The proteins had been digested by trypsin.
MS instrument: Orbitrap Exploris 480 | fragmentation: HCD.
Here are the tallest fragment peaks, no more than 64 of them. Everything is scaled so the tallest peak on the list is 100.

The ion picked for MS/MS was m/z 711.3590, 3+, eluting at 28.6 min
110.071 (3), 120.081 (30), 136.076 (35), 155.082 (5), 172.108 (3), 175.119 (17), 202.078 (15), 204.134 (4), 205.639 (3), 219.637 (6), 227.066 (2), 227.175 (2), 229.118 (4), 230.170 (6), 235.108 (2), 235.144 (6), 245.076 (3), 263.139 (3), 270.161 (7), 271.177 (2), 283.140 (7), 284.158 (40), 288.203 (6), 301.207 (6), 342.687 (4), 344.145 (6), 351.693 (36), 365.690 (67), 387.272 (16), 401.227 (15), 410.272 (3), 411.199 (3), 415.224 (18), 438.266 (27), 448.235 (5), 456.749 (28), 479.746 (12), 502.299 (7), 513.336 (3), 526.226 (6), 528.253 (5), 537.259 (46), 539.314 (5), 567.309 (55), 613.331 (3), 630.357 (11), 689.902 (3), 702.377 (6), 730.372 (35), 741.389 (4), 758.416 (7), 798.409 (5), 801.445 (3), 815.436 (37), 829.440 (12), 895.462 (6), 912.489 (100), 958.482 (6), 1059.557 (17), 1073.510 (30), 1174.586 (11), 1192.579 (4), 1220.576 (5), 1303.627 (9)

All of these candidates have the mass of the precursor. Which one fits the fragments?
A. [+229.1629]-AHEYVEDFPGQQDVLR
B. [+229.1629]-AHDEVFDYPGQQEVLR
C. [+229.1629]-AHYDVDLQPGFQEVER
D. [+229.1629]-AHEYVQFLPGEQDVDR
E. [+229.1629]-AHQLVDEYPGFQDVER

A. Matched b and y ions per candidate: 26 for A, 9 for B, 5 for C, 11 for D and 4 for E.

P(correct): 0.99
Peak assignments: 175.119 y1 | 288.203 y2 | 387.272 y3 | 502.299 y4 | 630.357 y5 | 758.416 y6 | 815.436 y7 | 912.489 y8 | 456.749 y8²⁺ | 1059.557 y9 | 1174.586 y10 | 1303.627 y11 | 301.207 b1 | 438.266 b2 | 219.637 b2²⁺ | 567.309 b3 | 284.158 b3²⁺ | 730.372 b4 | 365.690 b4²⁺ | 829.440 b5 | 415.224 b5²⁺ | 958.482 b6 | 479.746 b6²⁺ | 1073.510 b7 | 537.259 b7²⁺ | 1220.576 b8 | 271.177 y2-NH3 | 613.331 y5-NH3 | 741.389 y6-NH3 | 798.409 y7-NH3 | 895.462 y8-NH3 | 448.235 y8-NH3²⁺ | 528.253 b7-H2O²⁺ | 410.272 a2 | 539.314 a3 | 702.377 a4 | 801.445 a5 | 1192.579 a8 | 155.082 int(PG) | 227.066 int(ED-H2O) | 229.118 int(VE) | 235.144 int(YV-CO) | 245.076 int(ED) | 263.139 int(YV) | 283.140 int(PGQ) | 344.145 int(VED) | 411.199 int(PGQQ) | 526.226 int(PGQQD) | 110.071 imm. H | 120.081 imm. F | 136.076 imm. Y | 230.170 cleaved tag